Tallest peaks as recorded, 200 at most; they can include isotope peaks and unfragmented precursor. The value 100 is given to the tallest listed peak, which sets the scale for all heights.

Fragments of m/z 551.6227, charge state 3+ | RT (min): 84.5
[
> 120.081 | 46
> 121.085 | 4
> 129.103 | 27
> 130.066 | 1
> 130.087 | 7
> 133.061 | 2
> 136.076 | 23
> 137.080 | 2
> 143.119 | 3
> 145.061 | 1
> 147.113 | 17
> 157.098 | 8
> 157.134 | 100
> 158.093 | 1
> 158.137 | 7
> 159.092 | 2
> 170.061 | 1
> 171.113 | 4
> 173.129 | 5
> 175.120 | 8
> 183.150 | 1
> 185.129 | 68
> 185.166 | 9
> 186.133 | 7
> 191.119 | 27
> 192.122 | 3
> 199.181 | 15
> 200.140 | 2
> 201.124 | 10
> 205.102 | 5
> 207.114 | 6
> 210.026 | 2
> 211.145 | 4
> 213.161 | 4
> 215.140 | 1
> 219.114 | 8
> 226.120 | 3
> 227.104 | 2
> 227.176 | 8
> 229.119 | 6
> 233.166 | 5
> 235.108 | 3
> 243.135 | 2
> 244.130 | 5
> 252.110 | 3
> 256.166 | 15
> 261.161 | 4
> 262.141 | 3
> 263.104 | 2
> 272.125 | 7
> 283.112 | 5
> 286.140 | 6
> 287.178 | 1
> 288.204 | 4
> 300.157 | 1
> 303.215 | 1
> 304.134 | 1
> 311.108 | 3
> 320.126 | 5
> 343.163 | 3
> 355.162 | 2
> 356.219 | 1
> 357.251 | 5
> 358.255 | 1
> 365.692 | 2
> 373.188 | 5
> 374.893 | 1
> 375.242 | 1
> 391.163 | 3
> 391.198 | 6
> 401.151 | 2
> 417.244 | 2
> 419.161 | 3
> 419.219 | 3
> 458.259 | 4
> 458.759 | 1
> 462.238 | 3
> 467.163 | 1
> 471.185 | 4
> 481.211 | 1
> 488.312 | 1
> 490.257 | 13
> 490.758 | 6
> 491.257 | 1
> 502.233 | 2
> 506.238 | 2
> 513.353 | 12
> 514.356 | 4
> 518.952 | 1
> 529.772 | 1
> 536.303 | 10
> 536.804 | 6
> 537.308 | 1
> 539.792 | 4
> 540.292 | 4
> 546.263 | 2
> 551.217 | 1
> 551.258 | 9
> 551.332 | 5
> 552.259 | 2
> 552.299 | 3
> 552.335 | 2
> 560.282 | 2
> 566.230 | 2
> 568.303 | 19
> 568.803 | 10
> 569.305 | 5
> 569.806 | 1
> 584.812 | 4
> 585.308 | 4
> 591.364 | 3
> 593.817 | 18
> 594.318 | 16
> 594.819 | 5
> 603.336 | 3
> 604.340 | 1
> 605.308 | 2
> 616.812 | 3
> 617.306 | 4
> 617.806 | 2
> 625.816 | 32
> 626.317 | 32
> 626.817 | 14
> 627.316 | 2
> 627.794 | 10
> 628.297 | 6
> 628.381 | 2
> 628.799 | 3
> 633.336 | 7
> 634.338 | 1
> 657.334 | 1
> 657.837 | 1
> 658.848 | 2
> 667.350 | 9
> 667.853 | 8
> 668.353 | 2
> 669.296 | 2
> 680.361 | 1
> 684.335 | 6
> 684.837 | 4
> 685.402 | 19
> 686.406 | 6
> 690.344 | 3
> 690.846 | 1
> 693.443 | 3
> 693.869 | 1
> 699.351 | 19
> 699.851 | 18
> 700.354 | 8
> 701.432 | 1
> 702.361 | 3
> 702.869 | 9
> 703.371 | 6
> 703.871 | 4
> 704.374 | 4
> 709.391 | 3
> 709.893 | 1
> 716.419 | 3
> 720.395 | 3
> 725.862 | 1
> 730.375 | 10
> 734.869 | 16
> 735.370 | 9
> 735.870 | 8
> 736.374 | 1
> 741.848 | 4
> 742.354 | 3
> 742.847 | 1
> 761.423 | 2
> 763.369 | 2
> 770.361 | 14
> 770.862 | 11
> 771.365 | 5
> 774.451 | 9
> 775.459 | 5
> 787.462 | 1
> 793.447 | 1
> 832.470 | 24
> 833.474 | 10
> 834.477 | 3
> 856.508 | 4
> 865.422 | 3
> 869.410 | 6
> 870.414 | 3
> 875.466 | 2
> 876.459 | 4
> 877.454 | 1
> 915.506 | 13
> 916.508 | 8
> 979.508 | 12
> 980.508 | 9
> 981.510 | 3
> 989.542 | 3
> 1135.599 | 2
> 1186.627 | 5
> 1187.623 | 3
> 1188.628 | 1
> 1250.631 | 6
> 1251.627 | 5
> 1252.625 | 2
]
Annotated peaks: 147.113 is y1 +K; 357.251 is y3 +PL; 513.353 is y4 +R; 628.381 is y5 +D; 685.402 is y6 +G; 832.470 is y7 +F; 979.508 is y8 +M[+15.9949]; 490.257 is y8++; 539.792 is y9++ +V; 1135.599 is y10 +G; 568.303 is y10++; 1250.631 is y11 +N[+0.9840]; 625.816 is y11++; 699.351 is y12++ +F; 734.869 is y13++ +A; 185.129 is b2 +AL; 256.166 is b3 +A; 129.103 is y1-H2O; 130.087 is y1-NH3; 915.506 is y8-CH4SO; 458.259 is y8-CH4SO++; 536.303 is y10-CH4SO++; 1186.627 is y11-CH4SO; 593.817 is y11-CH4SO++; 616.812 is y11-H2O++; 617.306 is y11-NH3++; 667.350 is y12-CH4SO++; 690.344 is y12-H2O++; 702.869 is y13-CH4SO++; 725.862 is y13-H2O++; 157.134 is a2; 157.098 is int(GV); 183.150 is int(PL-CO); 191.119 is int(AF-CO); 211.145 is int(PL); 219.114 is int(AF); 235.108 is int(FN[+0.9840]-CO); 263.104 is int(FN[+0.9840]); 272.125 is int(N[+0.9840]GV); 304.134 is int(GVM[+15.9949]); 320.126 is int(FN[+0.9840]G); 391.163 is int(AFN[+0.9840]G); 419.161 is int(N[+0.9840]GVM[+15.9949]); 467.163 is int(M[+15.9949]FGD); 120.081 is imm F; 121.085 is imm F iso1; 158.137 is a2 iso1; 186.133 is b2 iso1; 192.122 is int(AF-CO) iso1; 358.255 is y3 iso1; 458.759 is y8-CH4SO++ iso1; 490.758 is y8++ iso1; 491.257 is y8++ iso2; 514.356 is y4 iso1; 536.804 is y10-CH4SO++ iso1; 537.308 is y10-CH4SO++ iso2; 540.292 is y9++ iso1; 568.803 is y10++ iso1; 569.305 is y10++ iso2; 569.806 is y10++ iso3; 594.318 is y11-CH4SO++ iso1; 594.819 is y11-CH4SO++ iso2; 617.806 is y11-NH3++ iso1; 626.317 is y11++ iso1; 626.817 is y11++ iso2; 627.316 is y11++ iso3; 667.853 is y12-CH4SO++ iso1; 668.353 is y12-CH4SO++ iso2; 686.406 is y6 iso1; 690.846 is y12-H2O++ iso1; 699.851 is y12++ iso1; 700.354 is y12++ iso2; 703.371 is y13-CH4SO++ iso1; 703.871 is y13-CH4SO++ iso2; 704.374 is y13-CH4SO++ iso3; 735.370 is y13++ iso1; 735.870 is y13++ iso2; 736.374 is y13++ iso3; 833.474 is y7 iso1; 834.477 is y7 iso2; 916.508 is y8-CH4SO iso1; 980.508 is y8 iso1; 981.510 is y8 iso2; 1187.623 is y11-CH4SO iso1; 1188.628 is y11-CH4SO iso2; 1251.627 is y11 iso1; 1252.625 is y11 iso2
Candidate: ALAFN[+0.9840]GVM[+15.9949]FGDRPLK
Match confidence: very high
PTMs: deamidation on N5 and oxidation on M8
Bonds covered: 12 of 14
Protein: Splicing regulatory glutamine/lysine-rich protein 1 (SREK1, Q8WXA9)
Order taken from the database: A1-L2, P13-L14

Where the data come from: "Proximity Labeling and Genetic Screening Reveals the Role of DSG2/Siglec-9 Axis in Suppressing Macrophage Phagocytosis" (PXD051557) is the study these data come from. The sample material stems from Homo sapiens. Sample conditions: strain: A375 melanoma cell line; material: cells; extract: streptavidin enrichment of biotinylated proteins. Proteolysis: trypsin. Mass spectrometer: Q Exactive. Fragmentation method: HCD.